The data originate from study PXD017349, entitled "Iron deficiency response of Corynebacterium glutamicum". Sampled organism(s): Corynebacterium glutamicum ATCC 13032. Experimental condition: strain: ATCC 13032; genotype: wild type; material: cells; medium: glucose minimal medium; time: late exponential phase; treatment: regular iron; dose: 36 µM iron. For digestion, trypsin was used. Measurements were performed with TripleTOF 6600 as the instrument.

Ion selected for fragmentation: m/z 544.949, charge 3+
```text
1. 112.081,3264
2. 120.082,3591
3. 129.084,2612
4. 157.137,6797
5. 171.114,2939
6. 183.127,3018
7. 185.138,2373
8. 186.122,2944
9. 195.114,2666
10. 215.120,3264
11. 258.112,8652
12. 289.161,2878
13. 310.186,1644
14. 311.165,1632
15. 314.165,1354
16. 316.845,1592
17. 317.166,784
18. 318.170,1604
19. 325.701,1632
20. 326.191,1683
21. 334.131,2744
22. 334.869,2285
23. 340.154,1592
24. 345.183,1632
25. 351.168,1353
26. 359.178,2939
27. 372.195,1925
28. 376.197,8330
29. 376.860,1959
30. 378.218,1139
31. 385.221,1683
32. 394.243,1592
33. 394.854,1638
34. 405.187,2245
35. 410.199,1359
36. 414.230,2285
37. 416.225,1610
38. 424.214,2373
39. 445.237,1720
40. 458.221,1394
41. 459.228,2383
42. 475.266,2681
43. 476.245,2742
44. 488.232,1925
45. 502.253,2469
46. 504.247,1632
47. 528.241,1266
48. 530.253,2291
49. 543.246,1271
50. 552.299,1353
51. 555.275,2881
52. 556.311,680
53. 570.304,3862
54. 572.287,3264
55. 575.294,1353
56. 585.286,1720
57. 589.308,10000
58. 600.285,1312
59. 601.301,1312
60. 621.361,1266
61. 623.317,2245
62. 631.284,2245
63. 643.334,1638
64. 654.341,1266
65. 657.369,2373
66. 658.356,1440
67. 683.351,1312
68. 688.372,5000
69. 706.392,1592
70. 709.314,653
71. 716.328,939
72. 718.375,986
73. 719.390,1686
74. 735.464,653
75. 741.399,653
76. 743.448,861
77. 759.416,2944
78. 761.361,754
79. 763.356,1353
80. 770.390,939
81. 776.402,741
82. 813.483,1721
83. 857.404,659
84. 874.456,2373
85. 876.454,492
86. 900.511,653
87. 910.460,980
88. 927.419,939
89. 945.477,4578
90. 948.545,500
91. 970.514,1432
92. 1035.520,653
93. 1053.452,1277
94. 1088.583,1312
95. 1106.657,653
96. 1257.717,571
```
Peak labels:
289.161,y3
376.197,y4
475.266,y5
589.308,b6
688.372,b7
759.416,b8
945.477,b10
572.287,y6-17
741.399,b8-18
157.137,a2
258.112,internal AGE
120.082,immonium F
Proposed peptide: ALAGEFVADAVNVSGGR
Posterior probability: 0.90
Chemical formula: C70H113N21O24; Monoisotopic mass: 1631.8267 Da; Intensity explained: 30%; Protein's organism: Corynebacterium glutamicum; Order taken from the database: A1-F6, D9-A10, V11-N12, G15-R17